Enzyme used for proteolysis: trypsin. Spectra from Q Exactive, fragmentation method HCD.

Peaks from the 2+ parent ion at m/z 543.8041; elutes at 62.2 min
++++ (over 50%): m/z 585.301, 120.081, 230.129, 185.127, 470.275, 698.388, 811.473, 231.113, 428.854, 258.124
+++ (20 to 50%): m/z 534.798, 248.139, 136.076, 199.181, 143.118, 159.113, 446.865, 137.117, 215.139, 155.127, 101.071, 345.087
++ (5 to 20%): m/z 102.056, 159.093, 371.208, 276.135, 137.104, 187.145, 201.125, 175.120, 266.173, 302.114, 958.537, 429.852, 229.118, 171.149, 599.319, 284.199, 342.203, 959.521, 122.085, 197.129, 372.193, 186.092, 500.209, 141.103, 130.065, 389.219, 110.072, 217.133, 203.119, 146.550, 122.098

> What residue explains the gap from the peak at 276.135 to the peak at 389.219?
The gap is 113.084, which matches leucine or isoleucine (L/I), residue mass 113.084.

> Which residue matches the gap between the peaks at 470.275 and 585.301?
Taking the difference yields 115.026, in agreement with aspartate (D), residue mass 115.027.

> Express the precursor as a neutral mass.
Mass (neutral) 1085.594 Da, computed as (m/z − 1.00728) × 2.

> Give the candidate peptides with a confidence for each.
QFLIDWVR(+10.01)
Confidence: almost certain, 99%
Close rivals: none in contention

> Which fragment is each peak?
a1	101.07
imm. F	120.08
imm. W	159.09
y1	185.13
internal-ID-CO	201.13
internal-ID	229.12
a2	248.14
b2-H2O	258.12
b2	276.14
y2	284.20
internal-DW	302.11
internal-LID	342.20
b3-H2O	371.21
b3-NH3	372.19
b3	389.22
y3	470.28
precursor-H2O 2+	534.80
y4	585.30
b5-H2O	599.32
y5	698.39
y6	811.47
y7	958.54

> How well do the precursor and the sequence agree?
Since the calculated m/z is 543.8021, the error works out to +3.6 ppm.